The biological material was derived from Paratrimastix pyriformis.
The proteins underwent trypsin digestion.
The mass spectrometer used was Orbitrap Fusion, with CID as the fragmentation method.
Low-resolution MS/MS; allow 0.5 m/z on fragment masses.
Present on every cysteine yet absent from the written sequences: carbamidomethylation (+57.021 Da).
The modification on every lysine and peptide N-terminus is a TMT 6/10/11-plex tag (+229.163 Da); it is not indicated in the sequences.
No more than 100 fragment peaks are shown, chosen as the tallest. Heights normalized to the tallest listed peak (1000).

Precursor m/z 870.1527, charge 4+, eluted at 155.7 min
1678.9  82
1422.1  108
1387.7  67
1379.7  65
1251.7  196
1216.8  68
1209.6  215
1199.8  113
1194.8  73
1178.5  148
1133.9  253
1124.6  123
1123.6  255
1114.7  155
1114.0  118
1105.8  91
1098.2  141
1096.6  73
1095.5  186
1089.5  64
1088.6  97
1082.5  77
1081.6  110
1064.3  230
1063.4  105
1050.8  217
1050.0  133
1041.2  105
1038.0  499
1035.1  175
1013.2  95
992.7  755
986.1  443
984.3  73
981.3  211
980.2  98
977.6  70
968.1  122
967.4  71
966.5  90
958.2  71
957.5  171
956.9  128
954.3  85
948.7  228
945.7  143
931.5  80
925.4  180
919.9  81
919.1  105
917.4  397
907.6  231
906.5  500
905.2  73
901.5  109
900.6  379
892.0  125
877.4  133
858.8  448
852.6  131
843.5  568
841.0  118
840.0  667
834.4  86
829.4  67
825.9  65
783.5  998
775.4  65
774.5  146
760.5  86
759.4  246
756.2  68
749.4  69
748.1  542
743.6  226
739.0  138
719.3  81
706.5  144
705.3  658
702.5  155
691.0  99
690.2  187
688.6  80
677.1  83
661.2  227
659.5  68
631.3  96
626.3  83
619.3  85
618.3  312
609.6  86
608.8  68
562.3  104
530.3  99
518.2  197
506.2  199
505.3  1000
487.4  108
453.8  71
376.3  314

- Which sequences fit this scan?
  NADMSEDMQQDAIDCATSALDNFSIEK
How sure: 99%
Other contenders: none in contention

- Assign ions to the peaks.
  {"y1": 376.3, "y2": 505.3, "y2 isotope": 506.2, "b3": 530.3, "y3": 618.3, "y3 isotope": 619.3, "b4": 661.2, "y10++": 677.1, "y4": 705.3, "y4 isotope": 706.5, "b5": 748.1, "b12++": 783.5, "b13++": 840.0, "y5": 852.6, "b6": 877.4, "y14++": 900.6, "y15++": 956.9, "y6": 966.5, "b15++": 977.6, "y16++": 992.7, "b16++": 1013.2, "y17++": 1050.0, "b17++ or y7-H2O": 1063.4, "y7": 1081.6, "y7 isotope": 1082.5, "y18++": 1114.0, "b8": 1123.6, "b8 isotope": 1124.6, "y19++": 1178.5, "y8": 1194.8, "b9": 1251.7, "b10": 1379.7, "b13": 1678.9}

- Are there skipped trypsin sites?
  Zero missed sites.

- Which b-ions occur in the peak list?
  b3, b4, b5, b6, b8, b9, b10, b12, b13, b15 and b16.

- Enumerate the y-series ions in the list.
  y1, y2, y3, y4, y5, y6, y7, y8, y10, y14, y15, y16, y17, y18 and y19.